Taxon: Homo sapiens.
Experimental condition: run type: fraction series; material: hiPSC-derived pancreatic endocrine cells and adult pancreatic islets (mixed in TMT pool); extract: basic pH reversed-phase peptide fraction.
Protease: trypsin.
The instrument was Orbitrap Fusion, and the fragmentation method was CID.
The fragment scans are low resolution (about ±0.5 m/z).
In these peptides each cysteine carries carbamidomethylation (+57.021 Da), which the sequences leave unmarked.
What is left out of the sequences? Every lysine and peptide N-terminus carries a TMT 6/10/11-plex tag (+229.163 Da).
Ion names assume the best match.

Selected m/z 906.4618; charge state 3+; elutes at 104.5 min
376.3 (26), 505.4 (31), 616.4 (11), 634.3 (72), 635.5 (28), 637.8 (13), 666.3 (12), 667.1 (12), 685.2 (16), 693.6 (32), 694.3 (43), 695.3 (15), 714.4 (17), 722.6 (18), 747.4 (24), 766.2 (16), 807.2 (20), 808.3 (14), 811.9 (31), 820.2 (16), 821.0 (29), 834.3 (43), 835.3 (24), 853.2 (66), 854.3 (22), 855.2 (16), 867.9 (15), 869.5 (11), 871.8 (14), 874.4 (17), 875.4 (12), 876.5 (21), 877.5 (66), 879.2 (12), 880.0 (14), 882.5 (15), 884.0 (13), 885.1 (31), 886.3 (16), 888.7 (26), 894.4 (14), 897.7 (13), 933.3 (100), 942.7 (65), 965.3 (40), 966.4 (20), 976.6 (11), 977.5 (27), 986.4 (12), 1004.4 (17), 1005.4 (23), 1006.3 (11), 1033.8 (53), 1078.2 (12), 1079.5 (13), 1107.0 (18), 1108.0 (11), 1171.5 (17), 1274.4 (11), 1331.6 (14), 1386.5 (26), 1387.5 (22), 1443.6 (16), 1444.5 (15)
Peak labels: 376.3 -> y1 | 505.4 -> y2 | 634.3 -> y3 | 747.4 -> y4 | 834.3 -> y5 | 965.3 -> y6 | 637.8 -> y9++ | 1331.6 -> y10 | 666.3 -> y10++ | 976.6 -> y17++ | 766.2 -> b4 | 853.2 -> b5 | 1386.5 -> b11 | 694.3 -> b11++ | 1443.6 -> b12 | 722.6 -> b12++ | 820.2 -> b14++ | 942.7 -> b16++ | 986.4 -> b17++ | 616.4 -> y3-H2O | 867.9 -> b15-H2O++ | 1033.8 -> b18-H2O++ | 1107.0 -> y19++ or b19++ | 1171.5 -> b20++ or y20-H2O++ | 854.3 -> b5 iso1 | 966.4 -> y6 iso1 | 1387.5 -> b11 iso1 | 1444.5 -> b12 iso1
Assignment: QM(ox)NM(ox)SPPPGNAGPVIMSIEEK, 99%
Chemical formula: C110[13C]8H195N27[15N]2O37S3 | Intensity explained: 50% | Bond coverage: 11 of 20 | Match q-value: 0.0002 | Neutral mass: 2716.364 Da